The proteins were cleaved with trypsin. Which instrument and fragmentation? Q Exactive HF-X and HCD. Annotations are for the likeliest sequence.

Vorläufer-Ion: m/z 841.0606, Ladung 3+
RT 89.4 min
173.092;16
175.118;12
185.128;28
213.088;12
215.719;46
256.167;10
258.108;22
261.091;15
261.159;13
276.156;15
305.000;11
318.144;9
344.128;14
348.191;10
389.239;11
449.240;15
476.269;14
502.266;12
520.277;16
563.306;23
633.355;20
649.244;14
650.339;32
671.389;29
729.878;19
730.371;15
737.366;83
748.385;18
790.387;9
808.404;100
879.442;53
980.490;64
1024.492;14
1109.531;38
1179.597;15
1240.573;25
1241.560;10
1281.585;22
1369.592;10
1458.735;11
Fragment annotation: {"y2 +EK": 276.156, "y3 +L": 389.239, "y4 +S": 476.269, "y5 +S": 563.306, "y6 +S": 650.339, "y7 +S": 737.366, "y8 +A": 808.404, "y9 +A": 879.442, "y10 +T": 980.490, "b2 +LA": 185.128, "b3 +Y": 348.191, "y8-H2O": 790.387, "internal TA": 173.092, "internal EQ": 258.108}
Ranking: {"LAYVALDFEQEM(+15.99)DTAASSSSLEK": "99%"}
Modified residues: oxidation on M12 | Calculated monoisotopic mass: 2520.1578 Da | Precursor error: +0.9 ppm | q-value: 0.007 | Measured neutral mass: 2520.160 Da | Order taken from the database: L1-A2, V4-D13, E22-K23